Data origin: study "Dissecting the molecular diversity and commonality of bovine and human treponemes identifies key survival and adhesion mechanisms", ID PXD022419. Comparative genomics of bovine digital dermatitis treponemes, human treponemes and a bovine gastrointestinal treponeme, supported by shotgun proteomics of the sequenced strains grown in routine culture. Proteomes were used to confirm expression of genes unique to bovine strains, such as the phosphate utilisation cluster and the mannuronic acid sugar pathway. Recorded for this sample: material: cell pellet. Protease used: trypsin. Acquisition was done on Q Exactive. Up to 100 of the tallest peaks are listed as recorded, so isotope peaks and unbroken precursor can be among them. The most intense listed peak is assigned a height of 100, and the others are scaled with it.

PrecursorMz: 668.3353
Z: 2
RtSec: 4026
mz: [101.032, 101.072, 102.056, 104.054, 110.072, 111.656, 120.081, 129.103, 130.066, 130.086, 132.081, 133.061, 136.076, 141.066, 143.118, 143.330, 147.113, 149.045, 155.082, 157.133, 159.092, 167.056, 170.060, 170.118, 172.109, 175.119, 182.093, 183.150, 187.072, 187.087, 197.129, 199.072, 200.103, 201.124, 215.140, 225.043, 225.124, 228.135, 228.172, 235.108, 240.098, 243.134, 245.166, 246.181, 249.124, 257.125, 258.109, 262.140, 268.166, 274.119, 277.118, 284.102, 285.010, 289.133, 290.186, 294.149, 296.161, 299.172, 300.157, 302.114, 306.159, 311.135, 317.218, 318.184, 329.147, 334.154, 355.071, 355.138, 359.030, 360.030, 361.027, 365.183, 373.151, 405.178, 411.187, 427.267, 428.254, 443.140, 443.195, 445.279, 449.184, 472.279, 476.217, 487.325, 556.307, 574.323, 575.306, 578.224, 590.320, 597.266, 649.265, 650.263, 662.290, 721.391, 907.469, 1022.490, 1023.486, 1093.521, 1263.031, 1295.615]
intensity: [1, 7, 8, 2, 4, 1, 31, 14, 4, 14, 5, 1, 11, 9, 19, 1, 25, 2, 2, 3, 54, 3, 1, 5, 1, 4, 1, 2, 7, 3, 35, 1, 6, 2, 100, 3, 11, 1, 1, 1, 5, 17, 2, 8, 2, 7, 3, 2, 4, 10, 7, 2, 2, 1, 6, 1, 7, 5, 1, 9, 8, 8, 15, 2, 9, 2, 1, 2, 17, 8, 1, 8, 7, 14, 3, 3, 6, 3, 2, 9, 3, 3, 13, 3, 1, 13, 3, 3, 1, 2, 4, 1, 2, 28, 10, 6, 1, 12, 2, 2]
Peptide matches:
- ELADWFEQAVK [secure, 99%]
Mods: none
Calculated monoisotopic mass: 1334.6507 Da
Error: +4.0 ppm
Share of listed intensity explained: 71%
Source protein: Aspartyl/glutamyl-tRNA(Asn/Gln) amidotransferase subunit B (gatB, A0A0B7GYJ2)
Residues: 341-351
Measured neutral mass: 1334.656 Da
Explained peaks: 101.072 (imm. Q), 102.056 (a1), 120.081 (imm. F), 129.103 (y1-H2O), 130.086 (y1-NH3), 147.113 (y1), 159.092 (imm. W), 172.109 (internal-QA-CO), 187.072 (internal-AD), 200.103 (internal-QA), 215.140 (a2), 225.124 (b2-H2O), 228.172 (y2-H2O), 240.098 (internal-EQ-H2O), 243.134 (b2), 246.181 (y2), 249.124 (internal-FE-CO), 258.109 (internal-EQ), 274.119 (internal-DW-CO), 277.118 (internal-FE), 296.161 (b3-H2O), 299.172 (internal-QAV), 300.157 (internal-LAD), 302.114 (internal-DW), 306.159 (internal-WF-CO), 311.135 (internal-EQA-H2O), 317.218 (y3), 329.147 (internal-EQA), 334.154 (internal-WF), 373.151 (internal-ADW), 405.178 (internal-FEQ), 411.187 (b4-H2O), 427.267 (y4-H2O), 428.254 (y4-NH3), 445.279 (y4), 449.184 (internal-DWF), 476.217 (internal-FEQA), 556.307 (y5-H2O), 574.323 (y5), 578.224 (internal-DWFE), 597.266 (b5-H2O), 721.391 (y6), 907.469 (y7), 1022.490 (y8), 1023.486 (y8+i), 1093.521 (y9)